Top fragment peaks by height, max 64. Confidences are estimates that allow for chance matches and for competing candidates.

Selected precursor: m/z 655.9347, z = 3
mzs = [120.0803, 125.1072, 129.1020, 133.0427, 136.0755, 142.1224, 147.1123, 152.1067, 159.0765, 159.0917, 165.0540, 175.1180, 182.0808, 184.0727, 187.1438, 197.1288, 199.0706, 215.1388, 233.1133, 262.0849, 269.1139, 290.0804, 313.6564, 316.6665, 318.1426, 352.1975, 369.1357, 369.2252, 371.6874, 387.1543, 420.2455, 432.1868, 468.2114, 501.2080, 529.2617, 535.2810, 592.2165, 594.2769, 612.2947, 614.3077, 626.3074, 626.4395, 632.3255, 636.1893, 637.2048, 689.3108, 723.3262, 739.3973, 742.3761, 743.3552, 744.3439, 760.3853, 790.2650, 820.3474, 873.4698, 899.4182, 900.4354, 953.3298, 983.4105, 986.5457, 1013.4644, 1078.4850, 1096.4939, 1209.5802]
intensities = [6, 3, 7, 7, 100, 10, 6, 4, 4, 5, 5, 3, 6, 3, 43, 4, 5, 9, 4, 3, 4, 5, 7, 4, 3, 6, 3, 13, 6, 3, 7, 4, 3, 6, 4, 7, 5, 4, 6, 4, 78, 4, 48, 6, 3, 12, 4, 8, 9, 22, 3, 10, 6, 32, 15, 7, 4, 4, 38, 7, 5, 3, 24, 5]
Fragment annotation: nothing assigned
Matches: not identified
Measured neutral mass: 1964.782 Da

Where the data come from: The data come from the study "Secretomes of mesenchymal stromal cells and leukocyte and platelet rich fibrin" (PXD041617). This sample is of Homo sapiens origin. Experimental condition: material: L-PRF conditioned medium; extract: conditioned medium, 3 kDa ultrafiltration. Cleaved with trypsin. The fragmentation method was HCD, and the measurements were made on LTQ Orbitrap Elite.